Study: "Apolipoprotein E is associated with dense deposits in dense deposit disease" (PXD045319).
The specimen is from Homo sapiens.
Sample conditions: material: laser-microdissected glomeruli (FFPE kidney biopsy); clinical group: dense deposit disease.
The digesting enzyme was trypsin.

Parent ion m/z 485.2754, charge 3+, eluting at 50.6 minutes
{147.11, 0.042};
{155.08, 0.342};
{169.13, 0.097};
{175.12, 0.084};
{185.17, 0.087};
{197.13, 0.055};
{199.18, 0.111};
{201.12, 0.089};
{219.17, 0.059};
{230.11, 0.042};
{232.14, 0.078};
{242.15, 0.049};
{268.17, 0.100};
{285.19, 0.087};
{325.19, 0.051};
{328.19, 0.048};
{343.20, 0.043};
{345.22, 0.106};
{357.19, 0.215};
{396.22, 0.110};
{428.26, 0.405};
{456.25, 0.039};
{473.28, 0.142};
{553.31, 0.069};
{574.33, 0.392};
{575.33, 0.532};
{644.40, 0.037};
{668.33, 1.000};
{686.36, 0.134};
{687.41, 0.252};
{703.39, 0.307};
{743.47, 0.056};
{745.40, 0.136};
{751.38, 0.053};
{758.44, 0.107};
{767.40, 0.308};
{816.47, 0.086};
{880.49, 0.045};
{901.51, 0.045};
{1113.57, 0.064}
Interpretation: REAPVDVLTQIGR [99%]
Modified residues: none
Molecular formula: C62H108N20O20
Bond coverage: 9 of 12
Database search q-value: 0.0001
Protein: Voltage-gated monoatomic cation channel TMEM109 (TMEM109, Q9BVC6)
Taxon: Homo sapiens
Neutral mass: 1452.804 Da
Residues the ladder does not order: R1-A3, P4-V5
Identified fragments:
{147.11, 0.042} n/a;
{155.08, 0.342} n/a;
{169.13, 0.097} PV-CO internal;
{175.12, 0.084} y1+;
{185.17, 0.087} n/a;
{197.13, 0.055} PV internal;
{199.18, 0.111} n/a;
{201.12, 0.089} n/a;
{219.17, 0.059} n/a;
{230.11, 0.042} TQ internal;
{232.14, 0.078} y2+;
{242.15, 0.049} QI internal;
{268.17, 0.100} APV internal;
{285.19, 0.087} n/a;
{325.19, 0.051} LTQ-H2O internal;
{328.19, 0.048} n/a;
{343.20, 0.043} LTQ internal;
{345.22, 0.106} y3+;
{357.19, 0.215} b3+;
{396.22, 0.110} n/a;
{428.26, 0.405} n/a;
{456.25, 0.039} y4-NH3+;
{473.28, 0.142} y4+;
{553.31, 0.069} b5+;
{574.33, 0.392} y5+;
{575.33, 0.532} n/a;
{644.40, 0.037} n/a;
{668.33, 1.000} b6+;
{686.36, 0.134} n/a;
{687.41, 0.252} y6+;
{703.39, 0.307} n/a;
{743.47, 0.056} n/a;
{745.40, 0.136} n/a;
{751.38, 0.053} n/a;
{758.44, 0.107} n/a;
{767.40, 0.308} b7+;
{816.47, 0.086} n/a;
{880.49, 0.045} b8+;
{901.51, 0.045} y8+;
{1113.57, 0.064} n/a